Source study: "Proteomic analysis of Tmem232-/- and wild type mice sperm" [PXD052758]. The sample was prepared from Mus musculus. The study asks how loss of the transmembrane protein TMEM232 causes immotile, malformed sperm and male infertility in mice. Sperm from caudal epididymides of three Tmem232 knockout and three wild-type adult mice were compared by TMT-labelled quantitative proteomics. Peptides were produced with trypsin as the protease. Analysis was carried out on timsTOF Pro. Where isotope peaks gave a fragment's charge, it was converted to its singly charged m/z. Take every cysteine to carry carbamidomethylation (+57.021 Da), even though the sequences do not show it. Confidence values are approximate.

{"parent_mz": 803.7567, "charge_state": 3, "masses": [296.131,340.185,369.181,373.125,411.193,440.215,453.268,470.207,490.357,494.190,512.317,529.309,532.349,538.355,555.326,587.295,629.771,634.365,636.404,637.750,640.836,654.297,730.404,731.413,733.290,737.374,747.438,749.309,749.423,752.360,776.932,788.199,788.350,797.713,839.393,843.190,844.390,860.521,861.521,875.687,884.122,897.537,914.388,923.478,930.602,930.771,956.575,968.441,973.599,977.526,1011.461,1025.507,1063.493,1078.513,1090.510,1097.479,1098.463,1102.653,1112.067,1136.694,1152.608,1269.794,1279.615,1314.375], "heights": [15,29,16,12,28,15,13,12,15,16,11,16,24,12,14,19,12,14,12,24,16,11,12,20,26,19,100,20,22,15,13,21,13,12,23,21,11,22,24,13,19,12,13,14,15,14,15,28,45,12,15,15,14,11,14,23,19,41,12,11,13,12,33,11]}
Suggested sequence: VVDGSFFSEEPLELLSQK[Carbamyl]TLK - 0.40
Neutral mass: 2408.248 Da
Annotation: 340.185 [internal EPL] | 440.215 [b5-H2O] | 453.268 [internal PLEL] | 532.349 [y4] | 730.404 [y6-NH3] | 747.438 [y6] | 752.360 [b7] | 776.932 [y13-H2O²⁺] | 839.393 [b8] | 860.521 [y7] | 861.521 [y7 isotope] | 956.575 [y8-NH3] | 968.441 [b9] | 973.599 [y8] | 1097.479 [b10] | 1102.653 [y9]